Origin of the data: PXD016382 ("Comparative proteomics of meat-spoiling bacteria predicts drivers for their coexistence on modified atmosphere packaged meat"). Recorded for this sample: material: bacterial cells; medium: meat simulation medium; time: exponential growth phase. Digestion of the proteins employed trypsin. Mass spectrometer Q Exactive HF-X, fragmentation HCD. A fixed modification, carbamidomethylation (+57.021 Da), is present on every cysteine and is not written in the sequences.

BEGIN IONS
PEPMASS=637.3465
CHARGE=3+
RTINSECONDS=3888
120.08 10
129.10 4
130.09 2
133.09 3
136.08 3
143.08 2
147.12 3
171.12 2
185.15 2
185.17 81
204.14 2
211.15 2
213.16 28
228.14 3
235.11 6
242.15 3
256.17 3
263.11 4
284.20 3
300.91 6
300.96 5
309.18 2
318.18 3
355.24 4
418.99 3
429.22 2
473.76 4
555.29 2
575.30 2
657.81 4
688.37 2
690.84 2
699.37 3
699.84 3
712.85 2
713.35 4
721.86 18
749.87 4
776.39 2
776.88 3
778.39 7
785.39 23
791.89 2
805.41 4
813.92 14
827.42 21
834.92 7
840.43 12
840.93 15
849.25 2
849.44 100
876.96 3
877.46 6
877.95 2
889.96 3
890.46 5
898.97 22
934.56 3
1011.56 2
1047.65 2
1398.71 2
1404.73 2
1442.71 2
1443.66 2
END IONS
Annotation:
147.12: y1
204.14: y2
318.18: y3
688.37: y6
1442.71: y12
721.86: y12^2
778.39: y13^2
813.92: y14^2
849.44: y15^2
898.97: y16^2
213.16: b2
284.20: b3
355.24: b4
129.10: y1-18
130.09: y1-17
429.22: y4-17
473.76: y8-18^2
712.85: y12-18^2
713.35: y12-17^2
805.41: y14-17^2
840.43: y15-18^2
840.93: y15-17^2
889.96: y16-18^2
890.46: y16-17^2
185.17: a2
143.08: internal-AA
171.12: internal-VA
211.15: internal-LP
242.15: internal-VAA
256.17: internal-AAL
136.08: immonium Y
Shortlist:
- IVAALPTLEYILEQNGK with a calcium ion in place of two protons (+37.947 Da); the site is not settled	0.45
- IVAALPTIEYILEQNGK with a calcium ion in place of two protons (+37.947 Da); the site is not settled	0.45
Mass alone cannot separate the I and L versions.
Neutral mass: 1909.018 Da